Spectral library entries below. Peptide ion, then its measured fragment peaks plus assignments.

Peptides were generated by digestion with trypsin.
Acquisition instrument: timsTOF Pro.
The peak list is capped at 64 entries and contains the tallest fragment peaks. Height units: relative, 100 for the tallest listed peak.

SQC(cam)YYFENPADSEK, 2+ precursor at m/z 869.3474
311.135(25)
319.100(22)
331.122(21)
376.123(88) b3
431.164(22)
487.161(23) C(cam)YY internal
528.261(23)
543.121(32)
549.245(33) y5
588.291(21)
597.247(24)
611.245(22)
620.270(25)
646.298(100) y6
670.226(23)
670.779(22)
702.232(25)
702.253(45) b5
703.814(22)
704.801(35)
717.135(25)
721.289(24)
723.806(22)
728.530(22)
739.303(23)
743.321(31) y7-NH3
747.794(24)
753.287(29) y12-NH3++
760.326(47)
760.343(48) y7
761.796(23) y12++
762.302(51)
813.833(31)
814.875(31)
822.914(22)
831.285(21)
845.897(24)
847.345(30)
848.362(25)
859.905(21)
861.333(21)
861.351(27)
862.856(21)
865.392(27)
871.437(25)
871.875(23)
871.895(44)
874.717(24)
889.377(46) y8
901.284(21)
905.431(23)
930.266(25)
939.435(39)
945.316(26)
987.364(25)
1023.390(33)
1036.448(77) y9
1037.427(29)
1038.453(23)
1068.502(29)
1199.516(53) y10
1272.482(28)
1288.441(25)
1363.578(37)
Conf.: secure, 99%

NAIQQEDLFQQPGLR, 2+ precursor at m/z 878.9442
299.167(21) b3
345.219(37) y3
356.191(16)
387.165(22)
410.200(15) b4-NH3
427.220(30) b4
442.274(100) y4
443.261(37)
444.277(40)
456.211(18)
459.173(14)
523.235(19)
555.278(43) b5
570.331(96) y5
616.288(14)
630.258(17)
672.296(18)
681.360(16) y6-NH3
684.327(16) b6
690.337(15)
698.382(97) y6
701.235(20)
703.848(21)
720.852(18) y12-H2O++
721.353(20) y12-NH3++
729.867(44) y12++
761.334(17)
786.892(23)
786.910(16)
788.406(14)
789.324(15)
790.431(19)
800.348(20)
813.410(14) y14-NH3++
823.852(16)
841.107(27)
843.352(14)
845.410(16)
845.433(17)
845.454(60) y7
864.838(15)
869.949(19) prec-H2O++
870.434(17) prec-NH3++
871.380(16)
871.394(15)
881.401(24)
884.003(14)
912.443(29) b8
916.379(13)
926.446(15)
959.543(21)
1042.450(16)
1043.470(15)
1060.503(16)
1073.563(15) y9
1075.568(14)
1076.474(20)
1202.599(29) y10
1204.611(14)
1205.608(14)
1241.636(16)
1315.620(24) b11
1331.653(15)
1443.740(19)
Conf.: secure, 99%